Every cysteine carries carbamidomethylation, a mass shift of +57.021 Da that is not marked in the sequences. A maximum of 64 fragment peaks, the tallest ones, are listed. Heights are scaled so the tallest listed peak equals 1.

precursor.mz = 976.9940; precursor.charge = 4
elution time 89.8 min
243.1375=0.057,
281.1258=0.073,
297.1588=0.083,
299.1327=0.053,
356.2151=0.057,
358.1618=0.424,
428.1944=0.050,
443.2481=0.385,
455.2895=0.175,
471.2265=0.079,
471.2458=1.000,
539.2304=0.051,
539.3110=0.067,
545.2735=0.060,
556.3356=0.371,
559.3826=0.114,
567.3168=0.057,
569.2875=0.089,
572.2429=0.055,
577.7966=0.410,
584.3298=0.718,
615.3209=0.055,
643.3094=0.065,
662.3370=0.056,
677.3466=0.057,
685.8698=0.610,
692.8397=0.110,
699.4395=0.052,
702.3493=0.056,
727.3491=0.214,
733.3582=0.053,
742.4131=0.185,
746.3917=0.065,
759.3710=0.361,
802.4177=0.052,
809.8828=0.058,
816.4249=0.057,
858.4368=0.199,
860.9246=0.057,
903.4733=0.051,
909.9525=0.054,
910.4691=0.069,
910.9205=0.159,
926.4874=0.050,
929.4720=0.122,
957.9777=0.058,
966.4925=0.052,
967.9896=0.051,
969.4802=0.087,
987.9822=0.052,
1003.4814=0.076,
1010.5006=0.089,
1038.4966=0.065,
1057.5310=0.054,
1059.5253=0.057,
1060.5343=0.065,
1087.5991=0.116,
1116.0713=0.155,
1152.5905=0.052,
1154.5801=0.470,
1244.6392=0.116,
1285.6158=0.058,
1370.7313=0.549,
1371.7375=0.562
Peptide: GVQMPVHYGSTNLSFVTISSTLATQMPQAVGSAYAYK [90%]
Chemical formula: C174H270N44O54S2 | Precursor mass error: +7.5 ppm | Backbone bonds with an ion: 13 of 36 | Observed mass: 3903.947 Da
Fragment annotation:
| m/z | ion |
|---|---|
| 297.1588 | int(PQA) |
| 428.1944 | int(MPQA) |
| 569.2875 | y(11)-NH3 2+ |
| 577.7966 | y(11) 2+ |
| 615.3209 | y(5) |
| 643.3094 | y(12) 2+ |
| 692.8397 | b(13) 2+ |
| 702.3493 | y(6) |
| 727.3491 | b(14)-H2O 2+ |
| 759.3710 | y(7) |
| 809.8828 | b(15) 2+ |
| 858.4368 | y(8) |
| 909.9525 | b(17) 2+ |
| 929.4720 | y(9) |
| 957.9777 | b(18)-NH3 2+ |
| 966.4925 | b(18) 2+ |
| 969.4802 | b(9) |
| 1038.4966 | b(10)-H2O |
| 1057.5310 | y(10) |
| 1154.5801 | y(11) |
| 1285.6158 | y(12) |

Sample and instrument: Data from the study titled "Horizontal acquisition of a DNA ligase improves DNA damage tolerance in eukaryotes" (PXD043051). Derived from Adineta vaga. Experimental condition: material: whole animal soluble protein extract. The protease here was trypsin. Spectra from timsTOF Pro.